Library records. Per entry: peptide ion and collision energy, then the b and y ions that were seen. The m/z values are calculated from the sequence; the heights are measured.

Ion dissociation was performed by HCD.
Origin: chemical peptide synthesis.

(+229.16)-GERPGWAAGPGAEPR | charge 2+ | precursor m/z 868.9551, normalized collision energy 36
(175.119, 27) y1; (272.172, 100) y2; (416.234, 8) b2; (556.296, 3) b9 2+;
(572.335, 14) b3; (626.326, 7) y6; (633.333, 8) b11 2+; (661.342, 12) y13 2+;
(668.852, 10) b12 2+; (733.373, 32) b13 2+; (754.384, 4) y8; (781.899, 8) b14 2+;
(1054.563, 5) b8; (1165.575, 39) y12; (1265.659, 4) b11; (1336.696, 8) b12;
(1465.739, 31) b13; (1562.791, 7) b14

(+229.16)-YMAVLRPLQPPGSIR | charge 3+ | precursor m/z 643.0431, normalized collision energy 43
(175.119, 91) y1; (265.158, 4) y5 2+; (288.203, 8) y2; (313.685, 5) y6 2+;
(375.235, 4) y3; (393.234, 42) b1; (432.257, 8) y4; (482.286, 24) b6 2+;
(482.782, 8) y9 2+; (524.274, 42) b2; (529.309, 31) y5; (530.812, 3) b7 2+;
(560.833, 5) y10 2+; (587.354, 20) b8 2+; (595.311, 99) b3; (626.362, 100) y6;
(651.384, 54) b9 2+; (666.909, 3) y12 2+; (694.380, 86) b4; (699.910, 7) b10 2+;
(702.428, 9) y13 2+; (754.421, 15) y7; (767.948, 18) y14 2+; (776.947, 11) b12 2+;
(807.464, 30) b5; (820.463, 17) b13 2+; (867.505, 10) y8; (964.557, 90) y9;
(1173.702, 3) b8

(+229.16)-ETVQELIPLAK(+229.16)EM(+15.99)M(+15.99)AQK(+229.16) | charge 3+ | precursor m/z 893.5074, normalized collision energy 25
(376.276, 25) y1; (816.430, 25) b5; (818.962, 100) y10 2+; (929.514, 25) b6;
(1042.598, 75) b7

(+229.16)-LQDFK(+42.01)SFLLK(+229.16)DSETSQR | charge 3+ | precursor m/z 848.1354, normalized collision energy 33
(175.119, 49) y1; (303.178, 8) y2; (343.254, 51) b1; (390.210, 6) y3;
(452.260, 12) b5 2+; (471.313, 22) b2; (491.257, 37) y4; (495.777, 8) b6 2+;
(586.340, 99) b3; (590.312, 14) y8 2+; (620.300, 4) y5; (625.853, 5) b8 2+;
(646.854, 15) y9 2+; (703.396, 11) y10 2+; (707.332, 100) y6; (733.408, 16) b4;
(776.930, 9) y11 2+; (820.446, 18) y12 2+; (822.359, 25) y7; (861.024, 31) b10 2+;
(903.514, 16) b5; (905.499, 11) y13 2+; (918.537, 80) b11 2+; (962.053, 5) b12 2+;
(979.033, 60) y14 2+; (990.546, 15) b6; (1026.574, 20) b13 2+; (1036.547, 11) y15 2+;
(1077.098, 7) b14 2+; (1100.576, 18) y16 2+; (1120.614, 9) b15 2+; (1137.614, 10) b7;
(1179.617, 13) y8; (1184.644, 19) b16 2+; (1250.698, 8) b8; (1292.701, 9) y9;
(1405.785, 4) y10

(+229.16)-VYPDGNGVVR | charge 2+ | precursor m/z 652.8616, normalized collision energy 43
(175.119, 67) y1; (274.187, 5) y2; (329.239, 70) b1; (407.214, 4) y8 2+;
(430.277, 5) y4; (492.302, 41) b2; (589.355, 6) b3; (601.342, 100) y6;
(704.382, 18) b4; (716.369, 9) y7; (761.403, 5) b5; (813.421, 21) y8;
(875.446, 6) b6; (932.468, 13) b7; (976.485, 13) y9; (1031.536, 3) b8

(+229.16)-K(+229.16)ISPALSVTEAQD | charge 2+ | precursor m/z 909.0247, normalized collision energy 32
(134.045, 3) y1; (262.103, 19) y2; (333.140, 10) y3; (462.183, 1) y4;
(534.863, 48) b6 2+; (563.231, 3) y5; (578.379, 100) b7 2+; (587.428, 23) b1;
(627.913, 46) b8 2+; (678.437, 49) b9 2+; (700.512, 15) b2; (742.958, 48) b10 2+;
(778.477, 28) b11 2+; (787.544, 24) b3; (842.506, 9) b12 2+; (955.634, 14) b5;
(1030.505, 2) y10; (1068.718, 16) b6; (1155.750, 19) b7; (1254.819, 10) b8;
(1355.866, 4) b9; (1484.909, 5) b10; (1555.946, 3) b11

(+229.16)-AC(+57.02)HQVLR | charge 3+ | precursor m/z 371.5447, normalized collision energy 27
(175.119, 66) y1; (288.203, 36) y2; (299.652, 40) b3 2+; (301.207, 19) b1;
(326.698, 17) y5 2+; (363.681, 75) b4 2+; (387.271, 96) y3; (413.216, 15) b5 2+;
(461.238, 84) b2; (469.758, 8) b6 2+; (515.330, 100) y4; (598.297, 48) b3